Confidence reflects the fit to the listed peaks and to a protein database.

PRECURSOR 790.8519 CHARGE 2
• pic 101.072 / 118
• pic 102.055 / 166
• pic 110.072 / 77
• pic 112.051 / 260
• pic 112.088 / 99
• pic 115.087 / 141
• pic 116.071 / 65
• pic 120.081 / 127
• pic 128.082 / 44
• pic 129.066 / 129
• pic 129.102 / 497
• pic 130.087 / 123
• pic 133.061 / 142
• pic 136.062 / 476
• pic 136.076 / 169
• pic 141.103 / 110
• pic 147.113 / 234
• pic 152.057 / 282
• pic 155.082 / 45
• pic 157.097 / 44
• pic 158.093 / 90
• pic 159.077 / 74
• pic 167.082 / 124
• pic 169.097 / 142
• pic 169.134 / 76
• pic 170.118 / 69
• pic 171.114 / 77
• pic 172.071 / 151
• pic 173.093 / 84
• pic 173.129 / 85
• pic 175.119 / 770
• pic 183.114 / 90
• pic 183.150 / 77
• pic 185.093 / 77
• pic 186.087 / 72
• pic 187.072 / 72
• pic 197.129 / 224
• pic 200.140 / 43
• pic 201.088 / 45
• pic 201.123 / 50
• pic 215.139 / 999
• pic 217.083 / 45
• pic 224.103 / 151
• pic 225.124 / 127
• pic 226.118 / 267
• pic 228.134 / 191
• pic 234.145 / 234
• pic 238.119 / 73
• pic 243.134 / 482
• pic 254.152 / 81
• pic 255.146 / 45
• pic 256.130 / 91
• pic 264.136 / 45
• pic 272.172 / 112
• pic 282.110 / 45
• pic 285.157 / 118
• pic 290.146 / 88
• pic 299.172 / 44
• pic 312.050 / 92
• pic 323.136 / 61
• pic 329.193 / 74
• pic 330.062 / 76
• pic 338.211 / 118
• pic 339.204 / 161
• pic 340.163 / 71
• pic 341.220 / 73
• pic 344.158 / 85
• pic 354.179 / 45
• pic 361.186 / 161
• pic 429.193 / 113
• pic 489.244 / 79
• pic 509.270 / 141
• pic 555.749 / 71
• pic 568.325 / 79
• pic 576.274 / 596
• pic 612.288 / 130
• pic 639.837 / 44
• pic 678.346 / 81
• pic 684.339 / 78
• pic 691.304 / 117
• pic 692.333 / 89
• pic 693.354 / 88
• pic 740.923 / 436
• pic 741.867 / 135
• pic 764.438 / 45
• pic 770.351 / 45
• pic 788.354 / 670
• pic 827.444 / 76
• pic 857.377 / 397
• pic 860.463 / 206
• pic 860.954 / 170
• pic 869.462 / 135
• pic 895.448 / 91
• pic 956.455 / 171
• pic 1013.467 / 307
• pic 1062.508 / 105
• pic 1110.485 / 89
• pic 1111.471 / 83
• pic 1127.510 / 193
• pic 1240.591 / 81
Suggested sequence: EILNGVS[Phospho]PDSQADR
Probability: 99%
Next best: none close
Mods: phosphorylation on S7; Formula: C61H102N19O28P; Share of listed intensity explained: 49%; Cleavages seen: 8 of 13; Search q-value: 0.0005; Protein: Transcription factor (rrg-2, Q7S471); Species: Neurospora crassa; Order not fixed by the main ion series: E1-I2, L3-S7
Fragment ions:
175.119	y1
290.146	y2
361.186	y3
489.244	y4
576.274	y5
691.304	y6
788.354	y7
243.134	b2
158.093	y1-NH3
344.158	y3-NH3
857.377	y8-H3PO4
429.193	y8-H3PO4++
1013.467	y10-H3PO4
1127.510	y11-H3PO4
1240.591	y12-H3PO4
225.124	b2-H2O
338.211	b3-H2O
509.270	b5-H2O
102.055	a1
215.139	a2
741.867	prec-H3PO4++
129.102	int(GV-CO)
157.097	int(GV)
159.077	int(AD-CO)
172.071	int(NG)
187.072	int(AD)
200.140	int(LN-CO)
228.134	int(LN)
285.157	int(LNG)
341.220	int(ILN)
101.072	imm. Q
112.088	imm. R-NH3

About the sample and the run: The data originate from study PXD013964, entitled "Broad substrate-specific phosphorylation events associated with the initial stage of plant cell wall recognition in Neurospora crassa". The sample was prepared from Neurospora crassa. Sample conditions: strain: FGSC 2489; genotype: wild type; medium: Vogel's salts, pre-grown on 2% sucrose; treatment: D-galacturonic acid + L-rhamnose; dose: 1 mM each; time: 2 minute; extract: IMAC phosphopeptide enrichment. Digestion protease: trypsin. Instrument = Q Exactive.